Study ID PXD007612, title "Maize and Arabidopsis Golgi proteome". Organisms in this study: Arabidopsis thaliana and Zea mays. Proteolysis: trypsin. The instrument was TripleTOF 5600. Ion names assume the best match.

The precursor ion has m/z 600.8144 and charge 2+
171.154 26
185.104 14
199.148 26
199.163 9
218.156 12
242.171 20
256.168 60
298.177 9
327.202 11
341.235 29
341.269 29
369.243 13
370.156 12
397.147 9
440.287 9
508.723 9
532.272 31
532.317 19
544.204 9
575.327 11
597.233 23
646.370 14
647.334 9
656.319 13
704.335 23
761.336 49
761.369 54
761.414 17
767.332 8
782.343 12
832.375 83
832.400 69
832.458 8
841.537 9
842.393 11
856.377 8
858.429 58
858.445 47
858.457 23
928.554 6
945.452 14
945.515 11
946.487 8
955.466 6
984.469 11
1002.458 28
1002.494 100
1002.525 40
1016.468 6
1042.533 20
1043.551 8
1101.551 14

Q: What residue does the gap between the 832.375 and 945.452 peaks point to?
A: Delta = 113.077; match: leucine or isoleucine (L/I) (residue mass 113.084).

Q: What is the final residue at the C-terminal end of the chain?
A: K = lysine.

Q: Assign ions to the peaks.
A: 218.16 y2 | 532.27 y6 | 704.34 y8 | 761.34 y9 | 832.38 y10 | 945.45 y11 | 1002.49 y12 | 1101.55 y13 | 199.15 b2 | 256.17 b3 | 369.24 b4 | 440.29 b5 | 984.47 y12-H2O | 171.15 a2

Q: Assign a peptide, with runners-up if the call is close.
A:
  VVGIAGGDGGAEAK (prob. 99%)

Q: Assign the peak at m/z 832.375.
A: The peak at m/z 832.375 is y10: the last 10 residues (AGGDGGAEAK), charge 1+.

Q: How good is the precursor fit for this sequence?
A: A theoretical m/z of 600.8146 puts the error at -0.3 ppm.

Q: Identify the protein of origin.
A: 22.0 kDa heat shock protein (LOC100284772, C0P8J4, Zea mays), residues 177 to 190 (not unique: other genes encoding it, 1).

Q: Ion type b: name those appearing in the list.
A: b2, b3, b4 and b5.